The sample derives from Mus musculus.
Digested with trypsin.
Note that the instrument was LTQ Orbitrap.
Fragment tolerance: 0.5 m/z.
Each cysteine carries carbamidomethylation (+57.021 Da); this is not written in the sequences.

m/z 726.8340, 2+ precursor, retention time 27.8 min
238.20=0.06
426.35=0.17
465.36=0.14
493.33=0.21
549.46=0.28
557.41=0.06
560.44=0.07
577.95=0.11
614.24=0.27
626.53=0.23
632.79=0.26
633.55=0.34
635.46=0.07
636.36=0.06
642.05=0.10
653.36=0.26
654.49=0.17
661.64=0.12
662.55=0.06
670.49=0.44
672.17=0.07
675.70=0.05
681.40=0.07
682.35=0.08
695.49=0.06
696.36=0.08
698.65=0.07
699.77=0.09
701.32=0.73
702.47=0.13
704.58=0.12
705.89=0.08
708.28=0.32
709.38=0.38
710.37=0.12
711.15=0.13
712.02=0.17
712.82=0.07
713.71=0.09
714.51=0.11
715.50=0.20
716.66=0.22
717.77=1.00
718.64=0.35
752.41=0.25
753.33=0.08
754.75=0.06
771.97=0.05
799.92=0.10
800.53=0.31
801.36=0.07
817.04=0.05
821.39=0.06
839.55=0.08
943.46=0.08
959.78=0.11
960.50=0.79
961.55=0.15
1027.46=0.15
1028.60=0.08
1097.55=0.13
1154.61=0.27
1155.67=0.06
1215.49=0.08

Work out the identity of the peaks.
  238.20 y(2)
  426.35 y(4)
  465.36 a(5)
  493.33 b(5)
  549.46 y(10)(2+)
  557.41 y(5)
  577.95 y(11)(2+)
  614.24 y(6)
  635.46 b(6)-18
  642.05 y(12)(2+)
  653.36 b(6)
  670.49 y(13)(2+)
  701.32 y(7)
  702.47 y(7) iso1
  717.77 p-18(2+)
  752.41 b(7)
  753.33 b(7) iso1
  800.53 y(8)
  801.36 y(8) iso1
  821.39 b(8)-18
  839.55 b(8)
  943.46 y(9)-17
  960.50 y(9)
  961.55 y(9) iso1
  1027.46 b(10)
  1028.60 b(10) iso1
  1097.55 y(10)
  1154.61 y(11)
  1155.67 y(11) iso1
  1215.49 b(12)

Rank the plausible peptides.
IGQGHCVSGMGMGR[Label:13C(6)] (very high)

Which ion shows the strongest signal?
m/z: 717.77 | Ion: p-18(2+) | Description: the whole peptide after loss of water

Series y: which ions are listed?
y2, y4, y5, y6, y7, y8, y9, y10, y11, y12 and y13.

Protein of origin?
Fibrillin-1 (Fbn1, Q61554), residues 2683 to 2696.